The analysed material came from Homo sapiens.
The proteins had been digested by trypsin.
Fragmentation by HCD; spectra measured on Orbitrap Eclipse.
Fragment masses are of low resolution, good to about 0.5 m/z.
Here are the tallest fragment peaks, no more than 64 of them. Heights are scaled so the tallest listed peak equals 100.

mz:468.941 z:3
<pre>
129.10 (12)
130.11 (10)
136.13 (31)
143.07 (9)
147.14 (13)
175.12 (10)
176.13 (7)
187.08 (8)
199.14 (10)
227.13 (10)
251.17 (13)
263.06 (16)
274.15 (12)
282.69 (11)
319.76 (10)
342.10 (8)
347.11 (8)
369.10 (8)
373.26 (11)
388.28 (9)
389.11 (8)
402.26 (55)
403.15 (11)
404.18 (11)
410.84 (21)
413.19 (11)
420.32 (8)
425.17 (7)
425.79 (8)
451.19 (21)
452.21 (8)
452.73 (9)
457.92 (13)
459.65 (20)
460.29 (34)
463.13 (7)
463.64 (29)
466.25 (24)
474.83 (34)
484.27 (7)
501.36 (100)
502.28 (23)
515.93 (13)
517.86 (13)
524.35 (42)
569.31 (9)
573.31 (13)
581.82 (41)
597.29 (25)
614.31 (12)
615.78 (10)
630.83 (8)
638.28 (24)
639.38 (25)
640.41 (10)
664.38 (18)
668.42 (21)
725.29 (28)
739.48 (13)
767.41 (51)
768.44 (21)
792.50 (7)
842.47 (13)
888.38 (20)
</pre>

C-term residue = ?
That is arginine (R).

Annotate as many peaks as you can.
mz,ion
175.12,y(1)+
251.17,y(5)++
319.76,y(6)++
347.11,y(3)+
369.10,y(7)++
452.73,b(8)++
463.13,p-H2O+++
484.27,y(5)-NH3+
501.36,y(5)+ or b(9)++
569.31,b(5)+
615.78,b(12)++
638.28,y(6)+ or y(12)++
668.42,b(6)+
767.41,b(7)+
768.44,b(7)+ isotope

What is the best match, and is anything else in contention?
ERVALVVHPGTAR, probability 0.99

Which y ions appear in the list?
y1, y3, y5, y6 and y7.